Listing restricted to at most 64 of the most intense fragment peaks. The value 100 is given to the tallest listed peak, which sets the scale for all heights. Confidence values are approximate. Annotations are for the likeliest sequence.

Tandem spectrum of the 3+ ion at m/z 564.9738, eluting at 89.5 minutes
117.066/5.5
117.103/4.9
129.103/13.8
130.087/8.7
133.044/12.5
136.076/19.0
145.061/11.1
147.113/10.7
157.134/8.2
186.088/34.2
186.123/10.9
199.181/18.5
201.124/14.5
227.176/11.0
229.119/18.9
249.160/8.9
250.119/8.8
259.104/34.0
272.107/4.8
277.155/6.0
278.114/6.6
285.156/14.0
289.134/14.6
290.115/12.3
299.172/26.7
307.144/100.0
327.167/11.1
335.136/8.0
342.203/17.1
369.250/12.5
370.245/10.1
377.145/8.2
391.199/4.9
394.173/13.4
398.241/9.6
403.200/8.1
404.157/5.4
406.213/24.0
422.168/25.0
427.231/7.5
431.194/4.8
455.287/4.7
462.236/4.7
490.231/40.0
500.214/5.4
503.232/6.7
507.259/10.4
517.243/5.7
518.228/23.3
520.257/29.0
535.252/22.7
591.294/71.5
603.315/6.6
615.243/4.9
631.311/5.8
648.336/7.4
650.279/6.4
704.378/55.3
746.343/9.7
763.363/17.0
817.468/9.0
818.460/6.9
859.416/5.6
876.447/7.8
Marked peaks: a2 at 117.066; y1-H2O at 129.103; y1-NH3 at 130.087; Imm-C(cam) at 133.044; Imm-Y at 136.076; b2 at 145.061; y1 at 147.113; internal AN at 186.088; internal LI-CO at 199.181; internal ID-CO at 201.124; internal LI at 227.176; internal ID at 229.119; internal YL-CO at 249.160; internal NY-CO at 250.119; b3 at 259.104; internal YL at 277.155; internal NY at 278.114; internal ANV at 285.156; y2-H2O at 289.134; y2-NH3 at 290.115; internal LAN at 299.172; y2 at 307.144; internal GNY at 335.136; internal LID at 342.203; internal NYL at 391.199; a4 at 394.173; internal LANV at 398.241; b4-H2O at 404.157; y3 at 406.213; b4 at 422.168; internal LIDL at 455.287; y4-NH3 at 503.232; a5 at 507.259; b5-H2O at 517.243; b5-NH3 at 518.228; y4 at 520.257; b5 at 535.252; y5 at 591.294; b6-NH3 at 631.311; b6 at 648.336; y6 at 704.378; b7-NH3 at 746.343; b7 at 763.363; y7 at 817.468; b8-NH3 at 859.416; b8 at 876.447
Proposed peptide: SGNYLIDLLLANVC(+57.02)K
Probability correct: 99%
Modified residues: carbamidomethylation on C14 | Formula: C75H125N19O23S | Calculated mass: 1691.8916 Da | Mass error: +4.7 ppm | Share of listed intensity explained: 83% | Source protein: 4-hydroxybutyryl-CoA dehydratase/vinylacetyl-CoA-Delta-isomerase (HMPREF9195_01869, A0AA87NQI7) | Residues: 356-370 | Order not shown by the fragments: S1-G2

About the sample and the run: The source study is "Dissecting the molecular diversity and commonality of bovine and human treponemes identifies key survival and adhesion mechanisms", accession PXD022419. The sample: material: cell pellet. The protease used was trypsin. The instrument in this experiment was Q Exactive.